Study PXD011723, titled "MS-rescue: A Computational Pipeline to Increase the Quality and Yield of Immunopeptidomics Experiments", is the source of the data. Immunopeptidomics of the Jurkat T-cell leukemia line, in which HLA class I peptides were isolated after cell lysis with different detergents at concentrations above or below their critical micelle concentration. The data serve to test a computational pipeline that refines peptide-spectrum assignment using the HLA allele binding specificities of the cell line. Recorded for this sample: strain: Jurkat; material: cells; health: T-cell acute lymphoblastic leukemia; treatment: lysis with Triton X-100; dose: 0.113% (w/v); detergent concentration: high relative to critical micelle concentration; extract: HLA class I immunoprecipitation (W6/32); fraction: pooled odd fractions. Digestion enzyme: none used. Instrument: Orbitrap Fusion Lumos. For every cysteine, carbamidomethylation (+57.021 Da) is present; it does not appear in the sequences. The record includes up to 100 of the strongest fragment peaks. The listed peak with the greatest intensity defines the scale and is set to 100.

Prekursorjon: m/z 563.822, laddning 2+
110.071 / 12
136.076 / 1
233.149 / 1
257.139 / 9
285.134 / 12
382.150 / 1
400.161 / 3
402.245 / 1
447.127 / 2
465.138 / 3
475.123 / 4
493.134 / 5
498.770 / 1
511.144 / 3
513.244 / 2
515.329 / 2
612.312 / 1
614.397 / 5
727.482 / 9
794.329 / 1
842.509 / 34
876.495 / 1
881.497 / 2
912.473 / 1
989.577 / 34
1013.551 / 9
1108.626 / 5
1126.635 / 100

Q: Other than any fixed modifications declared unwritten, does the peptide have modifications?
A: The answer is no.

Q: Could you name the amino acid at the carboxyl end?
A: Residue: leucine or isoleucine (L/I).

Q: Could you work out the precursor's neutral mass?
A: 1125.629 Da [(m/z − 1.00728) × 2].

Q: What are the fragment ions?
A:
110.07 immonium H
257.14 a2
285.13 b2
382.15 b3-H2O
400.16 b3
402.25 y3
513.24 b4
515.33 y4
612.31 b5
614.40 y5
727.48 y6
842.51 y7
881.50 b7
989.58 y8
1126.64 precursor

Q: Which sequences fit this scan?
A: HFDIVIRNL
Confidence in the match: very strong